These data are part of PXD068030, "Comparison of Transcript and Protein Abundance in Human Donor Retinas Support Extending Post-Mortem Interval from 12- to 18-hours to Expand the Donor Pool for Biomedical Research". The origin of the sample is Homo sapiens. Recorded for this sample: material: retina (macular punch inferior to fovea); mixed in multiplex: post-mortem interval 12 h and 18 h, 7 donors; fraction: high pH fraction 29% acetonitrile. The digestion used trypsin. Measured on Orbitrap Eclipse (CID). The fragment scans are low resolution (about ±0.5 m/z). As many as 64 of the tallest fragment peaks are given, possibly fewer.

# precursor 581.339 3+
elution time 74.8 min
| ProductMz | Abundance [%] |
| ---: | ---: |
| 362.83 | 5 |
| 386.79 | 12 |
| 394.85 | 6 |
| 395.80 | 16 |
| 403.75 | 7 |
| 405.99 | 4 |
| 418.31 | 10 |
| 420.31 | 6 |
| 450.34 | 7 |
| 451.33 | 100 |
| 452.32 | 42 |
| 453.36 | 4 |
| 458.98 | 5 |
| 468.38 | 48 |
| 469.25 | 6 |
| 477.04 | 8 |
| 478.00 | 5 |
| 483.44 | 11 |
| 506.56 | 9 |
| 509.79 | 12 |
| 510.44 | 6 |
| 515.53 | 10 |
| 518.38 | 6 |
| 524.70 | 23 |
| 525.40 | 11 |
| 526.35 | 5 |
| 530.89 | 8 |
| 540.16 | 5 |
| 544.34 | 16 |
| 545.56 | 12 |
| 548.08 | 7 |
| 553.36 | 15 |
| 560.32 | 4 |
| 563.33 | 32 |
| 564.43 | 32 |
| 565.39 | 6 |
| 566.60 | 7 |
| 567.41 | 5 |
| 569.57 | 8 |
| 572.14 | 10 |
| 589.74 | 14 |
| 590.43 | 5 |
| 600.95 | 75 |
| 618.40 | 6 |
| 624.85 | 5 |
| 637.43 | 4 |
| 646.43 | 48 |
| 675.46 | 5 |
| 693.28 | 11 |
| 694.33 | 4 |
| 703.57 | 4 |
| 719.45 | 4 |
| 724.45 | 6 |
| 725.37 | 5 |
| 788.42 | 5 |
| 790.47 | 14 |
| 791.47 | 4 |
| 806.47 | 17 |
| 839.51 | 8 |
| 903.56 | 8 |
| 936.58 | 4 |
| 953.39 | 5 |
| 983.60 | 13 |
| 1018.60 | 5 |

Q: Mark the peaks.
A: 451.33 y1 +K[TMTpro], 724.45 y3 +C[Carbamidomethyl]L, 839.51 y4 +D, 477.04 y5++ +L, 618.40 b3 +[TMTpro]-AIE, 719.45 b4 +T, 790.47 b5 +A, 395.80 b5++, 903.56 b6 +L, 1018.60 b7 +D, 509.79 b7++, 589.74 b8++ +C[Carbamidomethyl], 646.43 b9++ +L, 386.79 b5-H2O++, 791.47 b5 13C

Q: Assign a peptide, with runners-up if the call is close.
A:
1. [TMTpro]-AIETALDC[Carbamidomethyl]LK[TMTpro] (99%)

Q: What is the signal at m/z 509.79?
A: The ion b7++ accounts for m/z 509.79: the first 7 residues (AIETALD), charge 2+.

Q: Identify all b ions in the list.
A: b3, b4, b5, b6, b7, b8 and b9.

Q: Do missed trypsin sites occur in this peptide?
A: No.